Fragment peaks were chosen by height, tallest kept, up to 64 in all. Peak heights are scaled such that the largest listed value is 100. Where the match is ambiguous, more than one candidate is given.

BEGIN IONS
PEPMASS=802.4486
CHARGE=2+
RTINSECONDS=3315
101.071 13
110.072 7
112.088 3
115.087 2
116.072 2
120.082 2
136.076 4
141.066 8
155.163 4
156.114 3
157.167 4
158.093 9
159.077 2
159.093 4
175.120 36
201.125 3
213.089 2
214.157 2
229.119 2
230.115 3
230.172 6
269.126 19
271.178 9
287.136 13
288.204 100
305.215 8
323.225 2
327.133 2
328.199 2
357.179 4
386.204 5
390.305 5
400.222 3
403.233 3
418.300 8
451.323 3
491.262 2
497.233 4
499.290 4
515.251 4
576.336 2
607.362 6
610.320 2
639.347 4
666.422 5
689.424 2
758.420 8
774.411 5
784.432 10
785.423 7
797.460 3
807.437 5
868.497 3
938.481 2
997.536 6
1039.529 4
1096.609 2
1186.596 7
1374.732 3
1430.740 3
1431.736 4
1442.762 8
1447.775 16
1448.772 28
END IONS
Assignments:
- immonium R-NH3, 112.088
- immonium F, 120.082
- immonium Y, 136.076
- y(1)-NH3, 158.093
- y(1), 175.120
- internal EV-CO, 201.125
- internal EV, 229.119
- y(2)-NH3, 271.178
- y(2), 288.204
- intact tag, 305.215
- y(3)-NH3, 328.199
- a(1), 390.305
- b(1), 418.300
- y(4)-NH3, 491.262
- y(5), 607.362
- b(3), 666.422
- b(4), 797.460
- y(7), 807.437
- b(5), 868.497
- y(8), 938.481
- b(6), 997.536
- y(9), 1039.529
- b(7), 1096.609
- y(10), 1186.596
Best match: [TMTpro]-IFTMAEVYGIR (firm, 99%)
Modifications: a TMTpro tag on the N-terminus; Molecular formula: C68[13C]7H119N15[15N]2O19S; Precursor mass error: +3.9 ppm; Intensity explained: 50%; Source protein: Importin-9 (Ipo9, Q91YE6); Residues: 196-206; Species: Mus musculus; Neutral mass: 1602.883 Da; Order taken from the database: Y8-G9

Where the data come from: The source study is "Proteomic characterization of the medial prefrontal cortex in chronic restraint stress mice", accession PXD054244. Species of origin: Mus musculus. The sample: material: medial prefrontal cortex. The sample was digested using trypsin. Data were collected on Orbitrap Fusion Lumos.